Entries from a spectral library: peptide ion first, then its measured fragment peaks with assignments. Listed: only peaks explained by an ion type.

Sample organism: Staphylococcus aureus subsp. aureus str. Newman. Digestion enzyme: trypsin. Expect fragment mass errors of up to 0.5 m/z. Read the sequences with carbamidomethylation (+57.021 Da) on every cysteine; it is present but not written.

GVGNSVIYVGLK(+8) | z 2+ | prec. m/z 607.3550
(268.2,2) = y2
(325.2,14) = y3
(328.2,5) = b4
(397.3,3) = b5-H2O
(398.2,4) = b5-NH3
(415.2,4) = b5
(424.3,10) = y4
(496.3,9) = b6-H2O
(497.2,13) = b6-NH3
(514.5,7) = b6
(520.3,23) = y10-H2O 2+
(529.3,9) = y10 2+
(587.4,36) = y5
(598.4,100) = parent-H2O 2+
(627.4,3) = b7
(700.5,74) = y6
(773.4,5) = b8-NH3
(799.5,33) = y7
(868.6,4) = y8-H2O
(886.6,29) = y8
(889.5,9) = b9
(1000.7,5) = y9
(1039.6,5) = y10-H2O
(1040.7,15) = y10-NH3
(1057.7,42) = y10
(1059.7,6) = b11
Estimated probability: 99%